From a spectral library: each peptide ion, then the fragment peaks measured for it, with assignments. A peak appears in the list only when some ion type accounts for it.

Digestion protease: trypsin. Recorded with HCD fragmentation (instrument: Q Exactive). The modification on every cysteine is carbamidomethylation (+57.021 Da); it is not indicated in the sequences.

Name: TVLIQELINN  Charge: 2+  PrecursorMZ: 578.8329
84.045 5 imm. E-H2O
86.097 100 imm. L/I
87.056 27 imm. N
101.071 8 imm. Q
102.055 4 imm. E
133.061 71 y1
173.128 60 a2
199.180 9 int. LI-CO
201.123 44 b2
227.176 7 int. LI
228.134 12 int. IN
229.093 11 y2-H2O
230.077 47 y2-NH3
230.113 2 int. QE-CO
242.149 10 int. IQ
243.133 4 int. EL
247.103 74 y2
258.108 12 int. QE
296.197 2 b3-H2O
314.207 39 b3
341.217 4 int. LIN
343.161 9 y3-NH3
353.181 4 int. IQE-H2O
355.234 8 int. LIQ
356.217 5 int. ELI
360.187 11 y3
371.192 23 int. IQE
409.281 4 b4-H2O
427.291 11 b4
473.272 4 y4
484.276 20 int. LIQE
538.324 6 b5-NH3
555.352 4 b5
656.401 2 a6
666.382 14 b6-H2O
684.393 25 b6
713.347 4 y6-NH3
779.468 14 b7-H2O
797.479 9 b7
Confidence: 99%

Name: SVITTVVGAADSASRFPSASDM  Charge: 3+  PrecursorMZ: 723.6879
150.058 77 y1
159.113 100 a2
173.128 12 int. TV-CO
185.092 18 int. PS
187.108 80 b2
187.144 22 int. IT-CO
197.128 11 int. IT-H2O
201.123 15 int. TV
203.066 27 int. DS
215.139 34 int. IT
228.134 12 int. VGA
258.108 11 int. AAD
265.085 67 y2
300.191 33 b3
343.161 11 int. PSAS
352.117 20 y3
383.229 17 b4-H2O
401.239 31 b4
415.254 12 int. VITT
458.188 28 int. PSASD
484.276 35 b5-H2O
583.345 48 b6-H2O
607.238 79 y6
754.304 33 y7
910.407 17 y8
997.438 51 y9
1068.474 23 y10
1155.508 23 y11
1270.535 25 y12
1341.574 19 y13
1469.628 25 y15
Confidence: 99%

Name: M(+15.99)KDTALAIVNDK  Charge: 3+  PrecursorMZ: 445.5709
129.102 26 y1-H2O
130.086 10 y1-NH3
147.112 24 y1
157.133 40 int. AL-CO
185.128 16 int. AL
185.165 11 int. IV-CO
213.159 11 int. IV
214.118 9 int. VN
244.129 5 y2-H2O
258.123 8 b2-H2O
262.139 26 y2
276.136 5 b2
294.669 9 y5 2+
329.145 10 int. VND
359.157 18 y3-NH3
376.182 56 y3
475.250 100 y4
492.210 9 b4
499.251 4 b5-CH4SO
545.238 17 b5-H2O
563.249 65 b5
588.334 55 y5
659.372 64 y6
676.331 22 b6
719.374 5 a7
747.374 25 b7
Confidence: 99%

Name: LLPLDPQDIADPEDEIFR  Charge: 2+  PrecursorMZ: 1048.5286
175.119 16 y1
199.180 19 a2
227.175 10 b2
326.171 84 int. PLD
439.258 29 int. LPLD
552.341 15 b5
640.293 12 int. PQDIAD
772.864 37 y13 2+
905.435 72 y7
935.446 100 y16 2+
1020.463 20 y8
1091.499 35 y9
1204.587 16 y10
1319.613 11 y11
1544.722 62 y13
1659.751 14 y14
1756.853 13 b16-H2O
Confidence: 99%